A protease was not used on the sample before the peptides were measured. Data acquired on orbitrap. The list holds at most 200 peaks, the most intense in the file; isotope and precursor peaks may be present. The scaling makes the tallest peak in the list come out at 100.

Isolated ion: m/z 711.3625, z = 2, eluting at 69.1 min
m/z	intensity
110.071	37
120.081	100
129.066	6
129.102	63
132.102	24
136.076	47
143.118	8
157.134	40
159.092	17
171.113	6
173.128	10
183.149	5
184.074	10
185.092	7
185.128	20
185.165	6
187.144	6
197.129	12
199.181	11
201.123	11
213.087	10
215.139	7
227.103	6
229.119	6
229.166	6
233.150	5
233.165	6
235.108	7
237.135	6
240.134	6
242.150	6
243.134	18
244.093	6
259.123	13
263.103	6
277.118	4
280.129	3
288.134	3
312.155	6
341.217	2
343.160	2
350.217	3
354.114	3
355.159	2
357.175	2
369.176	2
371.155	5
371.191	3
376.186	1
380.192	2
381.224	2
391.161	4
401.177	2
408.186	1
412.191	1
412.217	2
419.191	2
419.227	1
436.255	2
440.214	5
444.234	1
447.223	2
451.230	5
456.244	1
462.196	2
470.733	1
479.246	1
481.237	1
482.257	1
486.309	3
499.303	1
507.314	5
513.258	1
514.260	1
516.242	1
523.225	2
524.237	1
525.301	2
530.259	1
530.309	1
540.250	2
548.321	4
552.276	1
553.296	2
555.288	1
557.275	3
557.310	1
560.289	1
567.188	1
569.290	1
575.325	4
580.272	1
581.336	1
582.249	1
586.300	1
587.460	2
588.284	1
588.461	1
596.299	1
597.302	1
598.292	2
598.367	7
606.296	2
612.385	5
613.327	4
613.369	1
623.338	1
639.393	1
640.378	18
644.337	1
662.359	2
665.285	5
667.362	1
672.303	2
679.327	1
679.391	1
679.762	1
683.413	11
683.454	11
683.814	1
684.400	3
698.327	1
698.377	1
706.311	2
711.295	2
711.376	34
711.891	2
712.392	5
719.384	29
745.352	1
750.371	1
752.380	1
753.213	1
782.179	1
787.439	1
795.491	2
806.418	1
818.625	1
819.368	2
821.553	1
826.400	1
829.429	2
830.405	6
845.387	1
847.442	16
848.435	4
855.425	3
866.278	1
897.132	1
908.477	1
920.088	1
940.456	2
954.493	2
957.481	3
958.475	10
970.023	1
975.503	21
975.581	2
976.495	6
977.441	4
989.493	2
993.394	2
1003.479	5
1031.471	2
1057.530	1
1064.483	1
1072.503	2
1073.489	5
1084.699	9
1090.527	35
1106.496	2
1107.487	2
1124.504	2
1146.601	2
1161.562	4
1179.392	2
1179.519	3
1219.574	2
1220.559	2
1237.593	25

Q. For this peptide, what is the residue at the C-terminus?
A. Leucine or isoleucine, symbol L/I.

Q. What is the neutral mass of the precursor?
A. 1420.710 Da, the result of (m/z minus 1.00728) times 2.

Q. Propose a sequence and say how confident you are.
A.
- ALFDQQGSRWTL [secure, 99%]

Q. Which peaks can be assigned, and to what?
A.
120.081,imm(F)
132.102,y1
157.134,a2
159.092,imm(W)
185.128,b2
215.139,y2-H2O
233.150,y2
235.108,internal-FD-CO
244.093,internal-DQ
263.103,internal-FD
288.134,internal-WT
376.186,internal-LFD
391.161,internal-FDQ
401.177,internal-QQGS
419.227,y3
444.234,internal-RWT
447.223,b4
479.246,y8-H2O++
557.275,b5-H2O
575.325,y4
662.359,y5
719.384,y6
829.429,y7-H2O
847.442,y7
957.481,y8-H2O
958.475,y8-NH3
975.503,y8
1073.489,y9-NH3
1090.527,y9
1219.574,y10-H2O
1220.559,y10-NH3
1237.593,y10

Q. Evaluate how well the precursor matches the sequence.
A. +0.4 ppm, based on a calculated m/z of 711.3622.